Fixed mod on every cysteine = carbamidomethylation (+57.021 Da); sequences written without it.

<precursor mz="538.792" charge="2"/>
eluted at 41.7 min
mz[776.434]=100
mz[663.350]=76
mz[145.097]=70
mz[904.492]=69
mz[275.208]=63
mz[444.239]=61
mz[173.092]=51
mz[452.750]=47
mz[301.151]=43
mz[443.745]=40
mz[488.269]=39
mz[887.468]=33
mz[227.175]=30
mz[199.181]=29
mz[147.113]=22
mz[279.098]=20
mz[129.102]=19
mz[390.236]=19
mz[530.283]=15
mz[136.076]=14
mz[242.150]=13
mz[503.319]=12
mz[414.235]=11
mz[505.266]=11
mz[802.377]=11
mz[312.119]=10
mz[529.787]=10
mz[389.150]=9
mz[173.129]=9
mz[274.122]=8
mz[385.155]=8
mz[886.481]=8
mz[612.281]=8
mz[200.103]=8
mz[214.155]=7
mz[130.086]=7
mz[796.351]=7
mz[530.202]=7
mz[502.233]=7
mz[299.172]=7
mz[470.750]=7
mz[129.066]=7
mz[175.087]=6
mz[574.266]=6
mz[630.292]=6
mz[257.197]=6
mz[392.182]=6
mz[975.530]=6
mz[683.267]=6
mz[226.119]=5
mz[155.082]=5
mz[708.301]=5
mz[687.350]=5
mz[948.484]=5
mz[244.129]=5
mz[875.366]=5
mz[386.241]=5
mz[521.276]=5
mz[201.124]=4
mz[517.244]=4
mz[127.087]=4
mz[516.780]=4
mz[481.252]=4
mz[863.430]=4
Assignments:
129.102: y1-H2O
130.086: y1-NH3
145.097: a2
147.113: y1
155.082: b2-H2O
173.092: b2
200.103: internal AQ
214.155: internal QI-CO
242.150: internal QI
244.129: internal DK
257.197: y2-H2O
274.122: internal IC
275.208: y2
301.151: b3
386.241: a4
389.150: internal CID
390.236: y3
414.235: b4
443.745: y7-H2O^2
444.239: y7-NH3^2
452.750: y7^2
488.269: y8^2
502.233: internal ICID
503.319: y4
517.244: internal CIDK
529.787: precursor-H2O^2
530.283: precursor-NH3^2
574.266: b5
663.350: y5
687.350: b6
776.434: y6
802.377: b7
886.481: y7-H2O
887.468: y7-NH3
904.492: y7
975.530: y8
Ranking:
1. TAQICIDKK (secure, 99%)
PTMs: only the fixed ones | Chemical formula: C45H81N13O15S | Bonds covered: 8 of 8 | Protein's organism: Homo sapiens

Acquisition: Sampled organism(s): Homo sapiens. Digestion of the proteins employed trypsin. Setup: Orbitrap Fusion Lumos, HCD.